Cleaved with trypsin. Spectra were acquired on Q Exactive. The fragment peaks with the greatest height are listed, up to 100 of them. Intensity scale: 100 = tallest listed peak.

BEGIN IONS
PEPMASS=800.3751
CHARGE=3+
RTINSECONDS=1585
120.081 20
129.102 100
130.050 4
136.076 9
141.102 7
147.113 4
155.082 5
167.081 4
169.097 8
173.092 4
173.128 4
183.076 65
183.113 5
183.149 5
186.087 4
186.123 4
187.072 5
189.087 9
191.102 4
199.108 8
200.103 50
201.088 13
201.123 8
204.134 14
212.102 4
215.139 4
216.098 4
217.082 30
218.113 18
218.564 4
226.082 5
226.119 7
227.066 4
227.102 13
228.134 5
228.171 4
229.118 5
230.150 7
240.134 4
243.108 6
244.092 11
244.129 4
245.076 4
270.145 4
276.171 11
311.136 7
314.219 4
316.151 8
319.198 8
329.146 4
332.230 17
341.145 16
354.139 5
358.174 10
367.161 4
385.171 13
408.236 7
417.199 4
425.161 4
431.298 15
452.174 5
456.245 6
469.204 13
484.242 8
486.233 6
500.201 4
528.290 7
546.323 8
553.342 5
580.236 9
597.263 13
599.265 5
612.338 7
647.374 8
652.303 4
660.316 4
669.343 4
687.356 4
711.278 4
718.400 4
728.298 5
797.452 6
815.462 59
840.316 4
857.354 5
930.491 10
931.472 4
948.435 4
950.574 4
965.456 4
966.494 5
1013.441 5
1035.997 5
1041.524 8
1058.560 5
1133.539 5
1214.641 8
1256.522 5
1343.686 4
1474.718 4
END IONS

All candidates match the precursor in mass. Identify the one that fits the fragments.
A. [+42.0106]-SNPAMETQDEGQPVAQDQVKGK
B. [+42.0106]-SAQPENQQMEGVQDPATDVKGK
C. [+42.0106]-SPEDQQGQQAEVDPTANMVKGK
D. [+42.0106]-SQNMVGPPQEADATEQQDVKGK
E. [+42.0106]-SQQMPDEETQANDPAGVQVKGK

B, that is, [+42.0106]-SAQPENQQMEGVQDPATDVKGK.

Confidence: 99%
Annotated peaks:
147.113 → y1
204.134 → y2
332.230 → y3
431.298 → y4
546.323 → y5
647.374 → y6
815.462 → y8
408.236 → y8^2
930.491 → y9
1058.560 → y10
1214.641 → y12
1343.686 → y13
1474.718 → y14
1035.997 → y19^2
130.050 → b1
201.088 → b2
329.146 → b3
129.102 → y1-18
186.123 → y2-18
314.219 → y3-18
797.452 → y8-18
1041.524 → y10-17
183.076 → b2-18
311.136 → b3-18
173.092 → a2
270.145 → internal PAT
316.151 → internal TDV
341.145 → internal PEN
385.171 → internal DPAT
469.204 → internal QPEN
484.242 → internal PATDV
597.263 → internal PENQQ
612.338 → internal PATDVK